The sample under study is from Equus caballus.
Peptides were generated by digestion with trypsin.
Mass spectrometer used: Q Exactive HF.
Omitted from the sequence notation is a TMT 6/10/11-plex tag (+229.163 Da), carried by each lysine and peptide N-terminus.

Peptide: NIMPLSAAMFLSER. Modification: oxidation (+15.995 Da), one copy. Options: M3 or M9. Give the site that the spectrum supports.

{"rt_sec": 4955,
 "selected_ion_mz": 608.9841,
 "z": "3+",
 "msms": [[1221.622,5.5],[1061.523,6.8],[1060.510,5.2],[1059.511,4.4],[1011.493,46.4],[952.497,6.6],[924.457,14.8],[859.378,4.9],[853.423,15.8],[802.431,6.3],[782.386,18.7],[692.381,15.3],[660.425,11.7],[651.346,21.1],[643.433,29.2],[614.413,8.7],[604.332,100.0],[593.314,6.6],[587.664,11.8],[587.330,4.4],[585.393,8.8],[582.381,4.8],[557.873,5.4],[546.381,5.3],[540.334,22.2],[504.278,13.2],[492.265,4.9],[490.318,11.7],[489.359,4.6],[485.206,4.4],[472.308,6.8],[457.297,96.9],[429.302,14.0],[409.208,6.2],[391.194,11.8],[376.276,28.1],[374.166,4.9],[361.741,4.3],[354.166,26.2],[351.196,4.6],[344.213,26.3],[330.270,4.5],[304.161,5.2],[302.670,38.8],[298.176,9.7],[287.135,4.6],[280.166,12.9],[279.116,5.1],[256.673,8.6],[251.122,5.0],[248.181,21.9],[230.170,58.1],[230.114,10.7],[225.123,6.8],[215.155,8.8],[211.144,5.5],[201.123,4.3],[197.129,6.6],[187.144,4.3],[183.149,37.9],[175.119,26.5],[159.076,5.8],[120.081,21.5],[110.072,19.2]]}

The modification resides on M3; written in full, NIM[+15.9949]PLSAAMFLSER. b3 at 604.332, y6 at 782.386 and y9 at 1011.493 can be explained by M3 but not by M9.

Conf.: 0.99
Assigned peaks:
mz,ion
604.33,b3
457.30,b2
230.17,whole tag
1011.49,y9
183.15,int. PL-CO
175.12,y1
344.21,b1
540.33,b3-CH4SO
120.08,immonium F
651.35,y5
782.39,y6
853.42,y7
924.46,y8
429.30,a2
504.28,y4
280.17,int. PLS-H2O
391.19,y3
587.66,precursor-CH4SO+++
230.11,int. SAA
298.18,int. PLS
159.08,int. SA
1221.62,y11
211.14,int. PL
304.16,y2
279.12,int. MF
251.12,int. MF-CO
374.17,y3-NH3
287.14,y2-NH3
201.12,int. LS